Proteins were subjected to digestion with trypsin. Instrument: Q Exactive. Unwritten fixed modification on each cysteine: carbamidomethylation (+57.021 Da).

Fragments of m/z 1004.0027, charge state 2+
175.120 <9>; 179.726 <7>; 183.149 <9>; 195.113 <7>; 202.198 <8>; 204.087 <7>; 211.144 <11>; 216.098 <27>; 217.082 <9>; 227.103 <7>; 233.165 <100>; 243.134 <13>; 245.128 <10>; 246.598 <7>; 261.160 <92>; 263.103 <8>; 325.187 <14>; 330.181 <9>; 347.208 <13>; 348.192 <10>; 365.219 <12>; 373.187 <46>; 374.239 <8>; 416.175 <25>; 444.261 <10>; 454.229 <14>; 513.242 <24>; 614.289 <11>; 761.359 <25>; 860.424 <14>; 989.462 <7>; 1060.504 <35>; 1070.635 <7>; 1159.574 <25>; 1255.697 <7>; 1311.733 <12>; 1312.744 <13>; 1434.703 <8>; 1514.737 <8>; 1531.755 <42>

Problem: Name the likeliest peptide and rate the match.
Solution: FLSQPFQVAEVFTGHDGK
Posterior probability: 99%

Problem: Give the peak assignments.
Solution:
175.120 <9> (?); 179.726 <7> (?); 183.149 <9> (?); 195.113 <7> (?); 202.198 <8> (?); 204.087 <7> (?); 211.144 <11> (?); 216.098 <27> (internal SQ); 217.082 <9> (?); 227.103 <7> (?); 233.165 <100> (a2); 243.134 <13> (?); 245.128 <10> (internal PF); 246.598 <7> (?); 261.160 <92> (b2); 263.103 <8> (?); 325.187 <14> (?); 330.181 <9> (b3-H2O); 347.208 <13> (?); 348.192 <10> (b3); 365.219 <12> (?); 373.187 <46> (internal QPF); 374.239 <8> (?); 416.175 <25> (?); 444.261 <10> (?); 454.229 <14> (?); 513.242 <24> (y5); 614.289 <11> (y6); 761.359 <25> (y7); 860.424 <14> (y8); 989.462 <7> (y9); 1060.504 <35> (y10); 1070.635 <7> (?); 1159.574 <25> (y11); 1255.697 <7> (?); 1311.733 <12> (?); 1312.744 <13> (?); 1434.703 <8> (y13); 1514.737 <8> (y14-NH3); 1531.755 <42> (y14)